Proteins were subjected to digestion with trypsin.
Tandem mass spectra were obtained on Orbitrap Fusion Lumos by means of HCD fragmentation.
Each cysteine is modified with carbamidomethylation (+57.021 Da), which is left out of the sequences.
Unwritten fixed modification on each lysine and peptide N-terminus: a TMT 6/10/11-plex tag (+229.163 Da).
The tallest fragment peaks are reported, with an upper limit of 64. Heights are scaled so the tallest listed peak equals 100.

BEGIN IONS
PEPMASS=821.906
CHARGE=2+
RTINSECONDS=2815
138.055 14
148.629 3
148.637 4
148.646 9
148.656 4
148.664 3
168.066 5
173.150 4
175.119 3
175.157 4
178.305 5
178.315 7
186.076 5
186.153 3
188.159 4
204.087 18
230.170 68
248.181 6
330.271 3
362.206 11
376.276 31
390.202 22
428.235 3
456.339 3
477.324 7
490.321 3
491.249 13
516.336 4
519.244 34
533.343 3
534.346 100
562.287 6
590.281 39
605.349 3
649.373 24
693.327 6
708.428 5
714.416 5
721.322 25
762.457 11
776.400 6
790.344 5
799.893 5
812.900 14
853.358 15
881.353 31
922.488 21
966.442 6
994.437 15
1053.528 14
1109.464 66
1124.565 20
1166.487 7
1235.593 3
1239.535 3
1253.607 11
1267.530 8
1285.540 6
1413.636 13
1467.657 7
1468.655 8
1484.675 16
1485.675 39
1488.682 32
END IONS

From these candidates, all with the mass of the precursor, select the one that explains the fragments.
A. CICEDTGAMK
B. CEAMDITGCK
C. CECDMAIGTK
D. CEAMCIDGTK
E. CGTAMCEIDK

Selected: D, CEAMCIDGTK. Totals of matched b and y ions: 4 for A, 10 for B, 10 for C, 18 for D and 4 for E.

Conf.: 99%
Fragment annotation:
- 376.276: y1 +K
- 477.324: y2 +T
- 534.346: y3 +G
- 649.373: y4 +D
- 762.457: y5 +I
- 922.488: y6 +C
- 1053.528: y7 +M
- 1124.565: y8 +A
- 1253.607: y9 +E
- 390.202: b1 +C
- 519.244: b2 +E
- 590.281: b3 +A
- 721.322: b4 +M
- 881.353: b5 +C
- 994.437: b6 +I
- 1109.464: b7 +D
- 1166.487: b8 +G
- 1267.530: b9 +T
- 516.336: y3-18
- 1235.593: y9-18
- 362.206: a1
- 491.249: a2
- 562.287: a3
- 693.327: a4
- 853.358: a5
- 966.442: a6
- 1239.535: a9
- 812.900: precursor-18(2+)
- 230.170: tag ion